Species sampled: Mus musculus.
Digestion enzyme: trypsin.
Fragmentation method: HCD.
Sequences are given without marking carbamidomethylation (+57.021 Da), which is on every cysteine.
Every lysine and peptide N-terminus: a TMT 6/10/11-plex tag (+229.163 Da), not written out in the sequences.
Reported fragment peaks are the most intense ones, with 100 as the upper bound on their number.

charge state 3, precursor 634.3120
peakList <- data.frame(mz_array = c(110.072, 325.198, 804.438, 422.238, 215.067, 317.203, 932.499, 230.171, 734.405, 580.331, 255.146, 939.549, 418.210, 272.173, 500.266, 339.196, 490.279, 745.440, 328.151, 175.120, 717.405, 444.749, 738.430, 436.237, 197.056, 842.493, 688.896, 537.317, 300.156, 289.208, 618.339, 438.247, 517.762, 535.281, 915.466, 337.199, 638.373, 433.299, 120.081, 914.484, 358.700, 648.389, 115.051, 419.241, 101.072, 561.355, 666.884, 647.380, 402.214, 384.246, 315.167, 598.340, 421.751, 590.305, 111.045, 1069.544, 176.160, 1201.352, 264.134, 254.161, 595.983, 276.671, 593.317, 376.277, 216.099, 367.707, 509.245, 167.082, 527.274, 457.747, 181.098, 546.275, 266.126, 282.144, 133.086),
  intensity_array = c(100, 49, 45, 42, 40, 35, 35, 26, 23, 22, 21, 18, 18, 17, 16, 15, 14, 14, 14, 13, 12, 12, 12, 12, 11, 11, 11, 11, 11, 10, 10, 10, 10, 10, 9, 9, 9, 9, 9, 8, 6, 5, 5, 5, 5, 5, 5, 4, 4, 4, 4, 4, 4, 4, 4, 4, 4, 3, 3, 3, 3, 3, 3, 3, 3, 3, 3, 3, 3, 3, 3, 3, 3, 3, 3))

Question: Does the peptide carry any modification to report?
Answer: Yes. Modification entry: phosphorylation on S4.

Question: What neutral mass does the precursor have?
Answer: Subtract 1.00728 from the m/z and multiply the result by 3: 1899.914 Da.

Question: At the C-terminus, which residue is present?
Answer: Arginine [R].

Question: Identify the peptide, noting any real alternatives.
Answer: SPPS(+79.97)PGHQSVQAFPR
Certainty: very strong, 99%

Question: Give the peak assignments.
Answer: 110.07 imm(H), 804.44 y7, 317.20 b1, 932.50 y8, 230.17 tag ion, 734.41 b6-H3PO4, 580.33 b4-H3PO4, 255.15 y2-NH3, 272.17 y2, 500.27 b8-H3PO4^2, 490.28 y4, 175.12 y1, 717.41 y6, 436.24 b7-H3PO4^2, 289.21 a1, 618.34 y5, 535.28 y9^2, 915.47 y8-NH3, 120.08 imm(F), 914.48 y8-H2O, 419.24 y3, 101.07 imm(Q), 402.21 y3-NH3, 315.17 int(QSV), 254.16 y2-H2O, 593.32 b10-H3PO4^2, 216.10 int(QS), 457.75 y8-H2O^2, 266.13 int(HQ)

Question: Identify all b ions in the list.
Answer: b1.

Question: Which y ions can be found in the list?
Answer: y1, y2, y3, y4, y5, y6, y7, y8 and y9.

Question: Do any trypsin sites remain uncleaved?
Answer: Zero missed sites.

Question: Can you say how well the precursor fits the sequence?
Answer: The calculated value is m/z 634.3138, and the resulting error is -2.8 ppm.